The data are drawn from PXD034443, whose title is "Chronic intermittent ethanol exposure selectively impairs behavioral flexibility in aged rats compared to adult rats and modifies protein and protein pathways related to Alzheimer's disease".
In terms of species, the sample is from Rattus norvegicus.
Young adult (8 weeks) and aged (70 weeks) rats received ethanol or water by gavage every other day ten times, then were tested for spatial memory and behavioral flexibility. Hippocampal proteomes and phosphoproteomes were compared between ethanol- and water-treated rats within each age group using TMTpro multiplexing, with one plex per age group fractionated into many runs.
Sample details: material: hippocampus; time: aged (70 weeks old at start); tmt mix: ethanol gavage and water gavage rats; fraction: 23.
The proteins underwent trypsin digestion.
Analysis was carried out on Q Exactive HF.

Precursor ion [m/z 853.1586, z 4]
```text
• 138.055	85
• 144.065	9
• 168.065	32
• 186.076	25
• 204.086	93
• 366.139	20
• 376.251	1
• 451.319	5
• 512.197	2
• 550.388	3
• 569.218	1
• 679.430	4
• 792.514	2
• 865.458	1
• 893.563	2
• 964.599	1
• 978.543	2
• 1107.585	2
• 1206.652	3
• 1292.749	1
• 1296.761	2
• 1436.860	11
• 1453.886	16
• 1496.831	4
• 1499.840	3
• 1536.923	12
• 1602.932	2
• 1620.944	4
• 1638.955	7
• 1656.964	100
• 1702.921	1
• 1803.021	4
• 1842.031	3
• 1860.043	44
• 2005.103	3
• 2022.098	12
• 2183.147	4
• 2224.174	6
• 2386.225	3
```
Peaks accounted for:
- y_1 +K[+304.2071], 451.319
- y_2 +V, 550.388
- y_3 +E, 679.430
- y_4 +I, 792.514
- y_5 +T, 893.563
- y_6 +A, 964.599
- b_1 +[+304.2071]-A, 376.251
- HexNAc fragment, 138.055
- HexNAc fragment, 144.065
- HexNAc-2H2O, 168.065
- HexNAc-H2O, 186.076
- HexNAc, 204.086
- HexHexNAc, 366.139
- HexHexNAcFuc, 512.197
- Y0, 1453.886
- Y1, 1656.964
- Y1+Fuc, 1803.021
- Y2, 1860.043
- Y3, 2022.098
Peptide call: [+304.2071]-ANATIEVK[+304.2071], glycosylated (about 1956 Da of glycan, composition uncertain)
Assignment confidence: strong, 90%